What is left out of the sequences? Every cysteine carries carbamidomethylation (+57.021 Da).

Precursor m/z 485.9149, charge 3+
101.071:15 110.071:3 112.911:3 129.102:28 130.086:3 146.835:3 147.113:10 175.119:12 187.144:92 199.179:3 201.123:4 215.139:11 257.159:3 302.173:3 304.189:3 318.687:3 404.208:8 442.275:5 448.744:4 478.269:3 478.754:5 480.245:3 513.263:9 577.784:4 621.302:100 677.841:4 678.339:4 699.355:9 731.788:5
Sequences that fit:
  TLSEETRQHQAR (secure)
Calculated monoisotopic mass: 1454.7226 Da | Bonds covered: 6 of 11 | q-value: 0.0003 | Residues whose order the peaks leave open: T6-A11
Fragment annotation: 101.071: imm Q, 110.071: imm H, 175.119: y_1, 187.144: a_2, 201.123: LS internal, 215.139: b_2, 302.173: b_3, 448.744: y_7++, 480.245: parent-NH3+++, 513.263: y_8++, 577.784: y_9++, 621.302: y_10++, 677.841: y_11++, 678.339: y_11++ M+1

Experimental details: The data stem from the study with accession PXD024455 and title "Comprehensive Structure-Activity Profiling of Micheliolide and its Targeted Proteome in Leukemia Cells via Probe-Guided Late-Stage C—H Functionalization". The material is from Homo sapiens. The sample: strain: M9-ENL1; material: cell lysate; extract: neutravidin pull-down with biotinylated micheliolide probe. enzyme=trypsin. Spectra from Q Exactive Plus, fragmentation method HCD.